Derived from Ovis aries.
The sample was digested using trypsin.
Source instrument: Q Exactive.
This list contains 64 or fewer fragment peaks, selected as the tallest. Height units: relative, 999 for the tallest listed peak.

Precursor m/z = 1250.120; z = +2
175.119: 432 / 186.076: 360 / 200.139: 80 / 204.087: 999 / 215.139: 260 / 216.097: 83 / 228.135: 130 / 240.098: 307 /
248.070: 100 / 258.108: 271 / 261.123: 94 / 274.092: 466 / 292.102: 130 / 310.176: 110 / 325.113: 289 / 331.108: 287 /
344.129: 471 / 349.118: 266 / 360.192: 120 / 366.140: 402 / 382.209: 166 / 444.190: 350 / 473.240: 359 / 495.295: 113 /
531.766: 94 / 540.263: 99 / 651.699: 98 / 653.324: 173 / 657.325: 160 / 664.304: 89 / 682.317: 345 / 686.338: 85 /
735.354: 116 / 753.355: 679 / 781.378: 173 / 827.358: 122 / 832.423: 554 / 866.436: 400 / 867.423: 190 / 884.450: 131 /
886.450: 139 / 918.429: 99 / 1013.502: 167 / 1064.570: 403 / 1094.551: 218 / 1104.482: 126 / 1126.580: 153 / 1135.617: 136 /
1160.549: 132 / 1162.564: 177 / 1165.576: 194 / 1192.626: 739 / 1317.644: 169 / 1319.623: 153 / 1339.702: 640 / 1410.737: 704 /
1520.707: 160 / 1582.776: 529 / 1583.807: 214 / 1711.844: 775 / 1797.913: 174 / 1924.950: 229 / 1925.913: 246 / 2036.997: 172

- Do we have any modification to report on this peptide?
  Yes. Modification(s): carbamidomethylation on C2.

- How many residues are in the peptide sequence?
  Number of residues: 23.

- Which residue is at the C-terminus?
  R = arginine.

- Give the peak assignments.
  1711.844: y16, 1192.626: y11, 1410.737: y13, 1339.702: y12, 1582.776: y15, 175.119: y1, 1064.570: y9, 444.190: b4-H2O, 331.108: b3-H2O, 349.118: b3, 1924.950: y18, 653.324: y5, 781.378: y6, 1126.580: y21^2, 1135.617: y10, 248.070: b2

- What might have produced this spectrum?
  SC[+57.0215]TILNVEGDAFGAGLLQSYLDR
Certainty: 0.90

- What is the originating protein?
  Amino acid transporter (JEQ12_005468, A0A6P7EWV4), residues 467 to 489.